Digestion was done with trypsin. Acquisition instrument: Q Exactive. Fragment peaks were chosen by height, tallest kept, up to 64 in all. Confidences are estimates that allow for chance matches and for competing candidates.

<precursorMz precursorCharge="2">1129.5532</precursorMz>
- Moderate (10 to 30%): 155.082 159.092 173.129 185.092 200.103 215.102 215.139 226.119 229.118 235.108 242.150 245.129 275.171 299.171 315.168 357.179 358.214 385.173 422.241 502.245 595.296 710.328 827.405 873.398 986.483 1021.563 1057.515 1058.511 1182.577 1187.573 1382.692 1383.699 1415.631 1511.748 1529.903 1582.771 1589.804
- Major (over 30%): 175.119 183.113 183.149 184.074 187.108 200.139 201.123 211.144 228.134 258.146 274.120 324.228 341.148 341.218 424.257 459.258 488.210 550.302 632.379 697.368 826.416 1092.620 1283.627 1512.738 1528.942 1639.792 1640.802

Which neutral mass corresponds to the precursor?
In daltons, 2257.092, from (m/z − 1.00728) × 2.

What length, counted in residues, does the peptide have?
Length: 21 residues.

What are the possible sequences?
DVFSGIGAEVTEQVEFGAFQK [0.99]

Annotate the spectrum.
- a2, 187.108
- b2, 215.102
- internal GIG, 228.134
- internal IGA, 242.150
- y2-NH3, 258.146
- y2, 275.171
- internal GIGA, 299.171
- internal SGIG, 315.168
- internal EQV, 357.179
- y3, 422.241
- b5-H2O, 488.210
- y5, 550.302
- y6, 697.368
- y7, 826.416
- b11-H2O, 1058.511
- y10, 1182.577
- b12-H2O, 1187.573
- y11, 1283.627
- y12, 1382.692
- y12 iso1, 1383.699
- y13, 1511.748
- y13 iso1, 1512.738
- y14, 1582.771
- y15, 1639.792
- y15 iso1, 1640.802